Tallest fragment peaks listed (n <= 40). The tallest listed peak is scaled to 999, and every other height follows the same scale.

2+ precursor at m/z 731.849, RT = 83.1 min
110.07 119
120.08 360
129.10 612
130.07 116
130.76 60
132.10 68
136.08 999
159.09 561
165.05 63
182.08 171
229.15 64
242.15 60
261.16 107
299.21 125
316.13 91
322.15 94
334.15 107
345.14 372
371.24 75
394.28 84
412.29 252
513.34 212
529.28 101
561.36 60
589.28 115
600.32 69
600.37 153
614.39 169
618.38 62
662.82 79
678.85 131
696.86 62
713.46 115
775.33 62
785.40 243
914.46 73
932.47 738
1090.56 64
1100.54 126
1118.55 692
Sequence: KTETEPVFWYY 99%
Monoisotopic mass: 1461.6816 Da; Source protein: Sorting nexin-29 (SNX29, Q8TEQ0); Location: 79-89; Measured neutral mass: 1461.683 Da
What each peak is: 182.08 -> y1 +Y | 345.14 -> y2 +Y | 589.28 -> b5 | 785.40 -> b7 +PV | 932.47 -> b8 +F | 1118.55 -> b9 +W | 914.46 -> b8-H2O | 1100.54 -> b9-H2O | 1090.56 -> a9 | 334.15 -> int(FW) | 120.08 -> immonium F | 136.08 -> immonium Y | 159.09 -> immonium W

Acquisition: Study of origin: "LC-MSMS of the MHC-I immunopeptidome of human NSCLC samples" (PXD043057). Sample origin: Homo sapiens. Experimental condition: material: lung tumor tissue; clinical group: non-small cell lung carcinoma; extract: MHC class I immunoprecipitation (W6/32), eluted peptides. There was no protease digestion in this experiment. MS used: orbitrap.